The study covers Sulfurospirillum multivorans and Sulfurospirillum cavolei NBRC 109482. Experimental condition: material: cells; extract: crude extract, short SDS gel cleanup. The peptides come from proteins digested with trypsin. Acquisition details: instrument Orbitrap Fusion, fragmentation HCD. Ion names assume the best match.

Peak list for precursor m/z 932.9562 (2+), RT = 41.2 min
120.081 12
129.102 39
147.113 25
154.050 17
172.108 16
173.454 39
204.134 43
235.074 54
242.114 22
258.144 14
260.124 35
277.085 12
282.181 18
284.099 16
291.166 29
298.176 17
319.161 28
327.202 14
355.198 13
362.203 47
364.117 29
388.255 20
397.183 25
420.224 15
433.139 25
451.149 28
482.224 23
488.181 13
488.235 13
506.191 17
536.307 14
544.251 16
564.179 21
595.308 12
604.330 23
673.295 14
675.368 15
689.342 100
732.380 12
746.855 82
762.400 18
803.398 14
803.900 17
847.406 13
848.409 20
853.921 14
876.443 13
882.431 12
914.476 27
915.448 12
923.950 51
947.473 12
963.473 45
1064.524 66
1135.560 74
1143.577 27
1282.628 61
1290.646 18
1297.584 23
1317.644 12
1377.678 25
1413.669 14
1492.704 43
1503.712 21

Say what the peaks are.
120.081 [imm. F], 129.102 [y1-H2O+], 147.113 [y1+], 204.134 [y2+], 242.114 [b3-H2O+], 260.124 [b3+], 291.166 [y3+], 355.198 [b4-H2O+], 362.203 [y4+], 488.235 [b5+], 689.342 [y14++], 746.855 [y15++], 803.398 [y16++], 803.900 [y16++ isotope], 853.921 [y17++], 882.431 [y18++], 914.476 [y9-H2O+], 915.448 [y9-NH3+], 923.950 [parent-H2O++], 1143.577 [y12+], 1290.646 [y13+], 1317.644 [b13+], 1377.678 [y14+], 1492.704 [y15+], 1503.712 [b15+]

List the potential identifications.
{"TGTIN(+0.98)SFGGPIRDADASGK": "99%"}

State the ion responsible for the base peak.
The peak at m/z 689.342 is assigned to y14++, which represents the last 14 residues (SFGGPIRDADASGK), charge 2+.

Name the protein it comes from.
TraT complement resistance protein (SMUL_0356, A0AA86ALC8, Sulfurospirillum multivorans), residues 184 to 202.

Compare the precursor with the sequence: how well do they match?
Calculated m/z: 932.9554; error: +0.8 ppm.